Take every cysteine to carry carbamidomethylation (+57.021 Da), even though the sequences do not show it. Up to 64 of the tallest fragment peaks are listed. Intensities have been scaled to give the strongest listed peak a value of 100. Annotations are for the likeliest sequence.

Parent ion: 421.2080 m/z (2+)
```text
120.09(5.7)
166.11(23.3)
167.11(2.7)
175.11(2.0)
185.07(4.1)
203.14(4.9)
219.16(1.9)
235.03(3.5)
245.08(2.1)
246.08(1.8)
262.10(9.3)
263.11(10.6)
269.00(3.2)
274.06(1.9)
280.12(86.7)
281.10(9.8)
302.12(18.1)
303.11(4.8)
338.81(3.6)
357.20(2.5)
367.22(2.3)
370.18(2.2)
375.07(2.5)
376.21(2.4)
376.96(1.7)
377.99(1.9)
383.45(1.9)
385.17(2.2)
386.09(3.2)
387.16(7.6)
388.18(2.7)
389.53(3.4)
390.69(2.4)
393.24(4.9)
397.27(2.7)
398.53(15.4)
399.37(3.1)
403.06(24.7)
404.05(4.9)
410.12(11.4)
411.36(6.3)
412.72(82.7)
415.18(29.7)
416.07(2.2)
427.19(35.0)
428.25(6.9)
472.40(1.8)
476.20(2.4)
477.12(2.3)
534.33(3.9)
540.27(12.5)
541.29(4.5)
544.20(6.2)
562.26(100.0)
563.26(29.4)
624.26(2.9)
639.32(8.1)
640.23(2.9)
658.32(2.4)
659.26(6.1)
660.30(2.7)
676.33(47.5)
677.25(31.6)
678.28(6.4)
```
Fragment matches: 166.11 (y1 +F), 280.12 (y2 +N), 427.19 (y3 +F), 540.27 (y4 +L), 639.32 (y5 +V), 203.14 (b2 +SD), 302.12 (b3 +V), 415.18 (b4 +L), 562.26 (b5 +F), 676.33 (b6 +N), 262.10 (y2-H2O), 263.11 (y2-NH3), 410.12 (y3-NH3), 185.07 (b2-H2O), 397.27 (b4-H2O), 544.20 (b5-H2O), 658.32 (b6-H2O), 659.26 (b6-NH3), 534.33 (a5), 120.09 (imm(F)), 416.07 (b4 isotope), 428.25 (y3 isotope), 541.29 (y4 isotope), 563.26 (b5 isotope), 640.23 (y5 isotope), 660.30 (b6-NH3 isotope)
Putative IDs:
1. SDVLFNF | 99%
Mass error: -0.4 ppm
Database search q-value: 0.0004
Protein's organism: Escherichia coli
Order not fixed by the main ion series: S1-D2

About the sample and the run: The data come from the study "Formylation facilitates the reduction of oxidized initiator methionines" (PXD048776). The biological material was derived from Escherichia coli. Experimental condition: method: C18 nanoLC, Orbitrap Fusion Lumos, positive mode, DDA CID. Proteolysis: trypsin. The spectra were recorded with CID fragmentation. The fragment scans are low resolution (about ±0.5 m/z).